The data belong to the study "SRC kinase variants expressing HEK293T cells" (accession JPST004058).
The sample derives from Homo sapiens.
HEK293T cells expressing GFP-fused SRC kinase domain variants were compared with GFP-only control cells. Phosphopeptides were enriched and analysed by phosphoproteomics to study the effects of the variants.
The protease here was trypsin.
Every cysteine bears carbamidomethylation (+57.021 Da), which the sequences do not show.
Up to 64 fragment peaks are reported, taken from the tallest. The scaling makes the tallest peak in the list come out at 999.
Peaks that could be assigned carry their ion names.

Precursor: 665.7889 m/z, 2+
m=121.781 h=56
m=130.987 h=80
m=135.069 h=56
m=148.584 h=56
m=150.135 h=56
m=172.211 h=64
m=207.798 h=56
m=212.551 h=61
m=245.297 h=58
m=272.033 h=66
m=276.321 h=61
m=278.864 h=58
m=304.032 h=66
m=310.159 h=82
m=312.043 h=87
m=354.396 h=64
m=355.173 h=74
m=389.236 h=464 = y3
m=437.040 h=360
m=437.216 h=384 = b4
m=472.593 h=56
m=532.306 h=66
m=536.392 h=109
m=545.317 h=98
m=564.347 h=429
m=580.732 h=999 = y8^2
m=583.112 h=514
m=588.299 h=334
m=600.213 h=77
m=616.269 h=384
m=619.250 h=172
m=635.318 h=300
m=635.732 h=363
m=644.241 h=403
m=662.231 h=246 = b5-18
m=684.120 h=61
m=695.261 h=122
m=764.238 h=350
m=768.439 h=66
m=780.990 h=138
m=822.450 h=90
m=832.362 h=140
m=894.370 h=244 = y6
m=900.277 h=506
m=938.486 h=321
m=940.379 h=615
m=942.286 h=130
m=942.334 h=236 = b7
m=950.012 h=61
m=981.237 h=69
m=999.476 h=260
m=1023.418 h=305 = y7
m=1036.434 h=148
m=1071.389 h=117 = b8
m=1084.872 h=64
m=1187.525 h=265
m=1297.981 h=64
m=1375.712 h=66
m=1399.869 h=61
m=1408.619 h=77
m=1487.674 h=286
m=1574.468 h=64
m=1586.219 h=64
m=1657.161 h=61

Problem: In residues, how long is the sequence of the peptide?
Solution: Length: 10 residues.

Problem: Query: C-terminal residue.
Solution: Lysine (K)

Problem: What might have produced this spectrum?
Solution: GIHEY(ph)DFEIK [near certain]

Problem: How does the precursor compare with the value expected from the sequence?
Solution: Computed m/z 665.7894, giving -0.7 ppm error.

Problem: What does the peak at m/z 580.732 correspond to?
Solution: The peak at m/z 580.732 comes from y8^2, that is, the last 8 residues (HEYDFEIK), charge 2+.